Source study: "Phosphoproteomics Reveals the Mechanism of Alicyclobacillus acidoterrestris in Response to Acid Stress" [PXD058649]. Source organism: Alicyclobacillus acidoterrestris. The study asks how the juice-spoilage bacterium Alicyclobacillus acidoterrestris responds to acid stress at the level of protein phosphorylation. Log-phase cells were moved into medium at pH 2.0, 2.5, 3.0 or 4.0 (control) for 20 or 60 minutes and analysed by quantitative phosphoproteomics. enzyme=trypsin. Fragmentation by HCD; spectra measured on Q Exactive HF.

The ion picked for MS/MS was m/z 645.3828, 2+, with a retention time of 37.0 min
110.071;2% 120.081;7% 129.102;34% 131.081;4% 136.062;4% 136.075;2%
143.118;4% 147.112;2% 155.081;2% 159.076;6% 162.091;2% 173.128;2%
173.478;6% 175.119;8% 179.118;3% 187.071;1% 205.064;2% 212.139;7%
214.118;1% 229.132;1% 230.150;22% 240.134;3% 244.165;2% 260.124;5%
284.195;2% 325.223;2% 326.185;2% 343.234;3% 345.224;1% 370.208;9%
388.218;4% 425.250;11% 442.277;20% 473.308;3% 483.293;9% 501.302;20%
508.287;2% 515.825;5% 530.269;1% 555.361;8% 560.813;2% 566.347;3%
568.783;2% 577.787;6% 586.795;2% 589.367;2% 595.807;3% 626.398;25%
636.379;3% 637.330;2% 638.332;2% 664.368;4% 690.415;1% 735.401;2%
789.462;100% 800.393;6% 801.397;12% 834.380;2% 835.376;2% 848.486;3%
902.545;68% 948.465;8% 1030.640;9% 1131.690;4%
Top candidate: SATKIYAIPGLR
P(correct): 99%
Chemical formula: C59H100N16O16 | Error: +0.6 ppm | Share of listed intensity explained: 73% | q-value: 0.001
What each peak is:
110.071;2% [?] 120.081;7% [?] 129.102;34% [?] 131.081;4% [a2] 136.062;4% [?] 136.075;2% [immonium Y]
143.118;4% [?] 147.112;2% [?] 155.081;2% [PG internal] 159.076;6% [b2] 162.091;2% [?] 173.128;2% [?]
173.478;6% [?] 175.119;8% [y1] 179.118;3% [?] 187.071;1% [?] 205.064;2% [?] 212.139;7% [TK-H2O internal]
214.118;1% [?] 229.132;1% [?] 230.150;22% [TK internal] 240.134;3% [?] 244.165;2% [?] 260.124;5% [b3]
284.195;2% [?] 325.223;2% [TKI-H2O internal] 326.185;2% [?] 343.234;3% [TKI internal] 345.224;1% [y3] 370.208;9% [b4-H2O]
388.218;4% [b4] 425.250;11% [y4-NH3] 442.277;20% [y4] 473.308;3% [a5] 483.293;9% [b5-H2O] 501.302;20% [b5]
508.287;2% [?] 515.825;5% [y9++] 530.269;1% [?] 555.361;8% [y5] 560.813;2% [?] 566.347;3% [y10++]
568.783;2% [?] 577.787;6% [?] 586.795;2% [?] 589.367;2% [?] 595.807;3% [?] 626.398;25% [y6]
636.379;3% [parent-H2O++] 637.330;2% [?] 638.332;2% [?] 664.368;4% [b6] 690.415;1% [?] 735.401;2% [b7]
789.462;100% [y7] 800.393;6% [?] 801.397;12% [?] 834.380;2% [?] 835.376;2% [?] 848.486;3% [b8]
902.545;68% [y8] 948.465;8% [?] 1030.640;9% [y9] 1131.690;4% [y10]